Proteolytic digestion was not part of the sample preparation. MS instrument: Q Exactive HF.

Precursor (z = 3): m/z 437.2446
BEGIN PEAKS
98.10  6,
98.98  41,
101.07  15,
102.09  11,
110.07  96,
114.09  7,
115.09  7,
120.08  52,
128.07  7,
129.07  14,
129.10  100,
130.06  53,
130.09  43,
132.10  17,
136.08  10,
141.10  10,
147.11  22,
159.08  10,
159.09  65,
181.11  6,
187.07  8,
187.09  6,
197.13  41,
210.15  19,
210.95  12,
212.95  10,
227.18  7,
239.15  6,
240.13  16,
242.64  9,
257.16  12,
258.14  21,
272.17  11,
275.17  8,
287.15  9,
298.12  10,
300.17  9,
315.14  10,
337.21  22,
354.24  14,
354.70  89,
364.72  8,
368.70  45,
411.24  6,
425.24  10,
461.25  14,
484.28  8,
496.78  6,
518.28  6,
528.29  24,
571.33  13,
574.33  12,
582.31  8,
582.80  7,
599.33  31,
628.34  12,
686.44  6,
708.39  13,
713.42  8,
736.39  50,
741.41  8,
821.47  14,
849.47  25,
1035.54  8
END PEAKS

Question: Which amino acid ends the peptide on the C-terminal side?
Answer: Lysine, K.

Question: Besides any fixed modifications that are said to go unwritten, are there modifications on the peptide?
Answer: Yes. Modification list: cyclisation to pyroglutamate on the N-terminus.

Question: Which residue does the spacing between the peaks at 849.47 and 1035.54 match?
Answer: The gap equals 186.07 and corresponds to tryptophan (W), which has a residue mass of 186.08.

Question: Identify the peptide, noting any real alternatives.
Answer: [Gln->pyro-Glu]-QIFRAHLWQK, probability 0.99

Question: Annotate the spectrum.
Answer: 101.07 [imm Q], 110.07 [imm H], 120.08 [imm F], 129.10 [y1-H2O], 130.09 [y1-NH3], 147.11 [y1], 159.09 [imm W], 197.13 [a2], 257.16 [y2-H2O], 258.14 [y2-NH3], 275.17 [y2], 300.17 [b5 2+], 368.70 [b6 2+], 425.24 [b7 2+], 461.25 [y3], 518.28 [b8 2+], 528.29 [b4], 571.33 [a5], 574.33 [y4], 582.31 [b9 2+], 599.33 [b5], 736.39 [b6], 821.47 [a7], 849.47 [b7], 1035.54 [b8]

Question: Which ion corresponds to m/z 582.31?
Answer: m/z 582.31 is labelled b9 2+, which refers to the first 9 residues (QIFRAHLWQ), charge 2+.